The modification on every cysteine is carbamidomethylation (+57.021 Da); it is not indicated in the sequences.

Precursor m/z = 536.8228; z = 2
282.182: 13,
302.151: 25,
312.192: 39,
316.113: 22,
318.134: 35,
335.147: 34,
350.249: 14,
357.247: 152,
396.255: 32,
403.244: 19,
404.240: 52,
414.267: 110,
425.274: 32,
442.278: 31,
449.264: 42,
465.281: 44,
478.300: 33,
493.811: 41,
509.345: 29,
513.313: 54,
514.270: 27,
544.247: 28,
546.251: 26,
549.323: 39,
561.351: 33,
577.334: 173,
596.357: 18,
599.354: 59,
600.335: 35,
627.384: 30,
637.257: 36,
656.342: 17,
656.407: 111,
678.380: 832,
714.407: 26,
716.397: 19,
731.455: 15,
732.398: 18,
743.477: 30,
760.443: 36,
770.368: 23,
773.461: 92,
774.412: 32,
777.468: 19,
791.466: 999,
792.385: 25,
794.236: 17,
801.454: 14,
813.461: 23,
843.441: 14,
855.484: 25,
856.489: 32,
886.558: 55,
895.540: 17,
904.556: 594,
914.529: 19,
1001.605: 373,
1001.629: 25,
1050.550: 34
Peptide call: APILTYGPLK
P(correct): 0.99
Lower-ranked matches: n/a
PTMs: none
Molecular formula: C52H85N11O13
Explained intensity: 70%
Organism: Mus musculus
Assignments: 791.466 [y7], 678.380 [y6], 904.556 [y8], 1001.605 [y9], 577.334 [y5], 357.247 [y3], 414.267 [y4], 773.461 [y7-H2O], 478.300 [b5-H2O], 425.274 [internal PILT], 813.461 [b8], 716.397 [b7], 282.182 [b3]

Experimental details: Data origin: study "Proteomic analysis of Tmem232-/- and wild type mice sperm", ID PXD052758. The material is from Mus musculus. Experimental condition: material: sperm from caudal epididymis; time: 8 weeks old; multiplexed genotypes: Tmem232 knockout and wild type. Proteins were cut into peptides with trypsin. Which instrument? timsTOF Pro. These are deconvoluted peaks, so an ion of higher charge, the precursor included, can appear at its 1+ m/z.